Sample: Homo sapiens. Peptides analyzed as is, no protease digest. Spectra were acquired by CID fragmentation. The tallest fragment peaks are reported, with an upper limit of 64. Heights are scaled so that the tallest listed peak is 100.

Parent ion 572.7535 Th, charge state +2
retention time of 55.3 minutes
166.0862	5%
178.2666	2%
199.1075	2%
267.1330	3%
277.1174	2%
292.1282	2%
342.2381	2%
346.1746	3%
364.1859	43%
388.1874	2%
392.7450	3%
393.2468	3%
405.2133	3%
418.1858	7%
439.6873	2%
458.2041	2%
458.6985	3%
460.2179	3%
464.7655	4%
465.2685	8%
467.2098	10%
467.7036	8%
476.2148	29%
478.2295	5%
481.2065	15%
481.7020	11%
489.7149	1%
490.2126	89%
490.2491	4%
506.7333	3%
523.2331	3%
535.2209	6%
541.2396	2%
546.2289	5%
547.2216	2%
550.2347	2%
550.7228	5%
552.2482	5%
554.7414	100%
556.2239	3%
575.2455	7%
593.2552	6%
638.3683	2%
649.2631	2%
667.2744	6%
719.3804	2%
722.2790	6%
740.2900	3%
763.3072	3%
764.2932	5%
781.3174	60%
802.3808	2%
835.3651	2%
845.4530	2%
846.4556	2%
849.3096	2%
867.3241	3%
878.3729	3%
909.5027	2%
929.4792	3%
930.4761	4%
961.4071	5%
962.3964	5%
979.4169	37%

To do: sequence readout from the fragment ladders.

The precursor ion at m/z 572.7535 carries charge 2+, so its neutral mass is 1143.492 Da.

y ladder, starting at 19.018 for water plus a proton, read from the C-terminus:
y1 166.0862: +147.0684 = F
y2 267.1330: +101.0468 = T
y3 364.1859: +97.0529 = P
y4 478.2295: +114.0436 = N
y5 593.2552: +115.0257 = D
y6 740.2900: +147.0348 = M(+15.99)
Delta mass, final y ion to intact peptide (MH+): 404.21 = residues not identified by this step

Start at 1.007 (a proton) and follow the b series from the N-terminus:
b2 292.1282: +291.1209 = a gap (could be Q + Y, in either order)
b3 405.2133: +113.0851 = L/I
b4 552.2482: +147.0349 = M(+15.99)
b5 667.2744: +115.0262 = D
b6 781.3174: +114.0430 = N
b7 878.3729: +97.0555 = P
b8 979.4169: +101.0440 = T
From the last b ion to the whole peptide (MH+, less water): 147.07 = F

Reading, N- to C-terminus: (291.1209 Da)LM(ox)DNPTF (unresolved stretches are given as masses). L = Leu or Ile.

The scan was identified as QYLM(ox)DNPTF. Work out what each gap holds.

291.1209 = QY (calculated 291.122)
Peptide mass: 1143.491 Da (calculated).

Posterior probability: 99%
Fragment matches:
| m/z | ion |
|---|---|
| 166.0862 | y1 |
| 267.1330 | y2 |
| 292.1282 | b2 |
| 346.1746 | y3-18 |
| 364.1859 | y3 |
| 388.1874 | b3-17 |
| 405.2133 | b3 |
| 460.2179 | y4-18 |
| 478.2295 | y4 |
| 535.2209 | b4-17 |
| 552.2482 | b4 |
| 575.2455 | y5-18 |
| 593.2552 | y5 |
| 649.2631 | b5-18 |
| 667.2744 | b5 |
| 722.2790 | y6-18 |
| 740.2900 | y6 |
| 763.3072 | b6-18 |
| 764.2932 | b6-17 |
| 781.3174 | b6 |
| 835.3651 | y7-18 |
| 878.3729 | b7 |
| 961.4071 | b8-18 |
| 962.3964 | b8-17 |
| 979.4169 | b8 |